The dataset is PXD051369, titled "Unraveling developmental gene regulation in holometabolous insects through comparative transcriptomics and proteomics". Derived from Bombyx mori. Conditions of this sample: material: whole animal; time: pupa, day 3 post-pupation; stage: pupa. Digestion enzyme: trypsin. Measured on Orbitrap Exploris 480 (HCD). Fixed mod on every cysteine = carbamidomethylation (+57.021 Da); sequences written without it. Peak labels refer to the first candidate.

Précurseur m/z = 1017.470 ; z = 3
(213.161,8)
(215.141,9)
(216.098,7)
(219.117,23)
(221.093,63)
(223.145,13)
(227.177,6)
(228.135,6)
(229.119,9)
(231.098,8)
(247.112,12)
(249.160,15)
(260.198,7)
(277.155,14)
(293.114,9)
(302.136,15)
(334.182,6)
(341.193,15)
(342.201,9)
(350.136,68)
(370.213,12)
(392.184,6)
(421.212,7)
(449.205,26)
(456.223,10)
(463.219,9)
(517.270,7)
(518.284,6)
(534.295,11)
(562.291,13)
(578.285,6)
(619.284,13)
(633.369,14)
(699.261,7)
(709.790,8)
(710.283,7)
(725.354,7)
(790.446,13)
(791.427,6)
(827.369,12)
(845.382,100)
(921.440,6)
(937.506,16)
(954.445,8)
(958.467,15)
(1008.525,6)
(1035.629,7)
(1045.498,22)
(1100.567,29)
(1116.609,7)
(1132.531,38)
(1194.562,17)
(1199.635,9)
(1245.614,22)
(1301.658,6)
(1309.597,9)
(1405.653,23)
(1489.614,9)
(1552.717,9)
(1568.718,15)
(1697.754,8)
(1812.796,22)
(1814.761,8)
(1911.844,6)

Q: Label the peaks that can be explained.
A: 213.16 (int. VL); 215.14 (int. LT); 221.09 (b2); 229.12 (int. EV); 231.10 (int. TE); 249.16 (int. LY-CO); 277.16 (int. LY); 293.11 (int. YE); 302.14 (int. TEA); 341.19 (y3); 342.20 (int. EVL); 350.14 (b3); 392.18 (int. YEV); 421.21 (a4); 449.21 (b4); 456.22 (y4); 534.30 (a5); 562.29 (b5); 619.28 (y5); 725.35 (b6); 827.37 (y7-H2O); 845.38 (y7); 958.47 (y8); 1045.50 (y9); 1132.53 (y10); 1245.61 (y11); 1405.65 (y12); 1568.72 (y13); 1697.75 (y14); 1812.80 (y15); 1911.84 (y16)

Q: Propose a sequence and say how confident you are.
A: GYEVLYLTEAVDEYCLSSLPEYDGHK
Chance of being right: 0.99
Alternative assignments: -